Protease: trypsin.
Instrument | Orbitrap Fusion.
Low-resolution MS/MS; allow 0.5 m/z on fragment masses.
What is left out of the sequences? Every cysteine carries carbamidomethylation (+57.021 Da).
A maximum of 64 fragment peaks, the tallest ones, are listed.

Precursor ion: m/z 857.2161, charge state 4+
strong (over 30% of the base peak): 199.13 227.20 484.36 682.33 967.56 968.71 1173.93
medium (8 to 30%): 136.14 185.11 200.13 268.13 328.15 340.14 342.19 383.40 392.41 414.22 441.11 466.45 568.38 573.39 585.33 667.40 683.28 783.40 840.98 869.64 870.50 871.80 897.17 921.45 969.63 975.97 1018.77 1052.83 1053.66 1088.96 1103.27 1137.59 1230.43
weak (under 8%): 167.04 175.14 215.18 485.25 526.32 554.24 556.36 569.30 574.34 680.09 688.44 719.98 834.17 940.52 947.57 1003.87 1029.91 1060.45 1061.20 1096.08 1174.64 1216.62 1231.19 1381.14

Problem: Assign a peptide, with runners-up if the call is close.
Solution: LIILDVPDDKIDELRAGLDALGLPSTPSHWR (confidence 0.99)

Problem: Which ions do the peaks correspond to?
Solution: 175.14 y1, 199.13 a2, 227.20 b2, 340.14 b3, 392.41 y6++, 484.36 y8++, 568.38 b5, 585.33 y4, 667.40 b6, 682.33 y5, 683.28 y5 13C, 783.40 y6, 870.50 y7, 967.56 y8, 968.71 y8 13C, 1088.96 b20++, 1096.08 y20++, 1137.59 y10, 1173.93 b22++, 1216.62 y22++, 1230.43 b23++

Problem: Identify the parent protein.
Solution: assimilatory sulfite reductase (ferredoxin) (MSMEI_4414, I7FQ98), residues 396 to 426.

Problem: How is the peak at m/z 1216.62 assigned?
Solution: The annotation at m/z 1216.62 is y22++, which stands for the last 22 residues (KIDELRAGLDALGLPSTPSHWR), charge 2+.

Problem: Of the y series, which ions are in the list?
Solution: y1, y4, y5, y6, y7, y8, y10, y20 and y22.